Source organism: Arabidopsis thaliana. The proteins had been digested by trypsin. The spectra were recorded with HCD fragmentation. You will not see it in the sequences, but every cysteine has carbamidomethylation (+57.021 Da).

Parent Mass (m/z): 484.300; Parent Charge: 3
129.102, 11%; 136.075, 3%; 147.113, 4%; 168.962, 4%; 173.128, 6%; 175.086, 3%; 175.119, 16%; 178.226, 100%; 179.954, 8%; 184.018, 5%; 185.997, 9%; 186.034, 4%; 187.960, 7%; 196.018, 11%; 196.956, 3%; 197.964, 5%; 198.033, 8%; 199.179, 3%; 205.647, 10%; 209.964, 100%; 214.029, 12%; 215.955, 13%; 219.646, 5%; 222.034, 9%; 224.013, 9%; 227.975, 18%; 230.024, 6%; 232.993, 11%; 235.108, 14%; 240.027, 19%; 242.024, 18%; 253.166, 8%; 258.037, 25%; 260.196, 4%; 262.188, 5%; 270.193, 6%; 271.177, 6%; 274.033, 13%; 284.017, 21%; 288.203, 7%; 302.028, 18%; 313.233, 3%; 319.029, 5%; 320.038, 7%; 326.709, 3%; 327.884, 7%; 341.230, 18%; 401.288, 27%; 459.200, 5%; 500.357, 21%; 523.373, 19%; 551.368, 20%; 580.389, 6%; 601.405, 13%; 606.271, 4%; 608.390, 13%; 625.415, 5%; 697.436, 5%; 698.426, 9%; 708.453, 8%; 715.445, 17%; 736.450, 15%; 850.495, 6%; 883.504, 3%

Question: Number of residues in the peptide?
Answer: 13 residues long.

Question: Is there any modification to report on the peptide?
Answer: None to report.

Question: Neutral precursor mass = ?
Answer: 1449.878 Da, found by subtracting 1.00728 from the m/z and multiplying the difference by 3.

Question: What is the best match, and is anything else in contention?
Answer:
1. LRAPLGQNTVLLR - 99%

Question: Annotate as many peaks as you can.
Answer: 175.12 = y1, 288.20 = y2, 401.29 = y3, 500.36 = y4, 601.41 = y5, 715.45 = y6, 270.19 = b2, 341.23 = b3, 219.65 = b4++, 551.37 = b5, 608.39 = b6, 736.45 = b7, 850.50 = b8, 271.18 = y2-NH3, 697.44 = y6-H2O, 698.43 = y6-NH3, 883.50 = y8-NH3, 253.17 = b2-NH3, 313.23 = a3, 523.37 = a5, 708.45 = a7

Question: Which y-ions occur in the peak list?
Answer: y1, y2, y3, y4, y5 and y6.

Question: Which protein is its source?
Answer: Large ribosomal subunit protein eL18y (RPL18B, P42791), residues 127 to 139 (other genes whose proteins hold it: 4).

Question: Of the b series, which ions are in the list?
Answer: b2, b3, b4, b5, b6, b7 and b8.

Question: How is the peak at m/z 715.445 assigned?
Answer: The ion at m/z 715.445 is y6, corresponding to the last 6 residues (NTVLLR), charge 1+.